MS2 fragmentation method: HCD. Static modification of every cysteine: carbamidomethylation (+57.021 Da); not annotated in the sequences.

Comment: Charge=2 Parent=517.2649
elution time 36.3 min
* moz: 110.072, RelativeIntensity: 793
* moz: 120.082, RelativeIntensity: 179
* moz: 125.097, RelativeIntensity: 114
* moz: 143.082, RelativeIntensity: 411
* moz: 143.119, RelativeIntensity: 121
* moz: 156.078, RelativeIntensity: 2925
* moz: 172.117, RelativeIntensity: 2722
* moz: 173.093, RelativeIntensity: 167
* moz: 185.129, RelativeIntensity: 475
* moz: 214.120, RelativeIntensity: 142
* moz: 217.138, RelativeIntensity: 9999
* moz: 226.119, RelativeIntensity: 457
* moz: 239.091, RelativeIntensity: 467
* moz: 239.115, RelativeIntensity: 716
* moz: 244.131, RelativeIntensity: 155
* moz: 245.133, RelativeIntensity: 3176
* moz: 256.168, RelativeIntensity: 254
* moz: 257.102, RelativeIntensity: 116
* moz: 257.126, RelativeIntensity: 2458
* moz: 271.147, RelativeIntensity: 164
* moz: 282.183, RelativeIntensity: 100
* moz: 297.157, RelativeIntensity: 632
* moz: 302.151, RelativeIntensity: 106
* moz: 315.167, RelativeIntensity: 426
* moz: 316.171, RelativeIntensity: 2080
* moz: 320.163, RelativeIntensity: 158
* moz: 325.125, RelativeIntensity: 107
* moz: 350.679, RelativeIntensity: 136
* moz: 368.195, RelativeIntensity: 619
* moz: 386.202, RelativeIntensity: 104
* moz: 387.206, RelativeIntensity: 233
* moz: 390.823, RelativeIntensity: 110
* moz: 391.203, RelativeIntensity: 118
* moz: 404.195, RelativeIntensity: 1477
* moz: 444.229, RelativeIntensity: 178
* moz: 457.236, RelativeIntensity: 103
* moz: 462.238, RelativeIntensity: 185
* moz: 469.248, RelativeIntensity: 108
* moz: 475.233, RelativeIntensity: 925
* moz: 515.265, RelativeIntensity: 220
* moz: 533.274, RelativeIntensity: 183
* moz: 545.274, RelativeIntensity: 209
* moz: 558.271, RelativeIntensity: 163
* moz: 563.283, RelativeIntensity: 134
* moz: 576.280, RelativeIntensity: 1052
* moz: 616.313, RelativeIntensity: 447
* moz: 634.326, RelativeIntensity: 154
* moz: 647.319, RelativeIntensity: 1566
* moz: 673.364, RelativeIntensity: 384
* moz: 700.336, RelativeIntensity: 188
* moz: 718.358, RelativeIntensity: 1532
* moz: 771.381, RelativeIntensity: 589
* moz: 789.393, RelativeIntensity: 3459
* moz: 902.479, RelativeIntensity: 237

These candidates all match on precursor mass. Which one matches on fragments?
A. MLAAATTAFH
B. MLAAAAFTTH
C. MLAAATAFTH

Pick C, MLAAATAFTH. The counts of b and y ions that match are 10 for A, 10 for B and 12 for C.

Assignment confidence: near certain
Annotated peaks: y1 (156.078) | y2 (257.126) | y3 (404.195) | y4 (475.233) | y5 (576.280) | y6 (647.319) | y7 (718.358) | y8 (789.393) | y9 (902.479) | b2 (245.133) | b3 (316.171) | b4 (387.206) | y2-H2O (239.115) | y5-H2O (558.271) | y7-H2O++ (350.679) | y8-H2O (771.381) | a2 (217.138) | int(AA) (143.082) | int(AT) (173.093) | int(LA) (185.129) | int(AAA) (214.120) | int(AAT-H2O) (226.119) | int(AAT) (244.131) | int(LAA) (256.168) | int(TAF-H2O) (302.151) | int(AAAT) (315.167) | int(TAF) (320.163) | int(ATAF) (391.203) | H immonium (110.072) | F immonium (120.082)